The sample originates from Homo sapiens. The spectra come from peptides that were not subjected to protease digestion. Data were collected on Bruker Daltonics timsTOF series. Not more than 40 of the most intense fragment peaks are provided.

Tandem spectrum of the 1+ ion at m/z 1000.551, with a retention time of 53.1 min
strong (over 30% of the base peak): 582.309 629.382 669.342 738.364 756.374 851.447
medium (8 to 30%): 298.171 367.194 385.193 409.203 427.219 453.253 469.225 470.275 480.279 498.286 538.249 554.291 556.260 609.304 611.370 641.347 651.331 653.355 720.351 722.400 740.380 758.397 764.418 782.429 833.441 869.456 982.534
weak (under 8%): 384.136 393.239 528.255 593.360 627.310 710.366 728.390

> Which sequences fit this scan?
LEEPLSSIL
Chance of being right: 0.99

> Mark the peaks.
629.382: y6+
669.342: b6+
756.374: b7+
738.364: b7-H2O+
851.447: b8-H2O+
582.309: b5+
469.225: b4+
982.534: precursor-H2O+
869.456: b8+
651.331: b6-H2O+
641.347: a6+
611.370: y6-H2O+
427.219: int(EPLS)
498.286: int(PLSSI)
298.171: int(PLS)

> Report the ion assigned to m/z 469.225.
For m/z 469.225, the assignment is b4+: the first 4 residues (LEEP), charge 1+.